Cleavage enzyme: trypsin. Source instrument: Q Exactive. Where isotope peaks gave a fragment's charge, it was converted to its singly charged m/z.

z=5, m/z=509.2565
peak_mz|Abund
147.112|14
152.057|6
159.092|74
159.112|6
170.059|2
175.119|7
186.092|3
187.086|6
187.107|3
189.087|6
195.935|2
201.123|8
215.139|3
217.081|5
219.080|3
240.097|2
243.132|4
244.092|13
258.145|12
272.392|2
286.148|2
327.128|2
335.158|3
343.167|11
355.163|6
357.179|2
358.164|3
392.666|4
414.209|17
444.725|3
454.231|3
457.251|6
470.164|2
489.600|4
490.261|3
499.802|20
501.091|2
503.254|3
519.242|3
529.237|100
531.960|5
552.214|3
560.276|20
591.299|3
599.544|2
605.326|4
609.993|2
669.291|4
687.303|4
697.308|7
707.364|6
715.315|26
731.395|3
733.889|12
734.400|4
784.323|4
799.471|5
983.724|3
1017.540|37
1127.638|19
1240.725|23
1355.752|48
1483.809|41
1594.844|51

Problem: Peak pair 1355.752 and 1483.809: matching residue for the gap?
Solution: Gap of 128.057 observed, consistent with residue mass 128.059 for glutamine (Q).

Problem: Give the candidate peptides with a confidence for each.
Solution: REGADWTDQQDLELRKPVEEK
Confidence in the match: 99%
Other candidates: none close

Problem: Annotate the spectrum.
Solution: 147.11 is y1 | 159.09 is imm W | 189.09 is int TD-CO | 215.14 is int LE-CO | 217.08 is int TD | 243.13 is int LE | 244.09 is int DQ | 258.15 is y2-H2O | 286.15 is b2 | 357.18 is int QDL | 358.16 is b6^2+ | 414.21 is b4 | 499.80 is y8^2+ | 529.24 is b5 | 697.31 is b6-H2O | 715.32 is b6 | 733.89 is y12-NH3^2+ | 1127.64 is y9 | 1240.73 is y10 | 1355.75 is y11 | 1483.81 is y12 | 1594.84 is y13-NH3

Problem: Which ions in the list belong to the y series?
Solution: y1, y8, y9, y10, y11 and y12.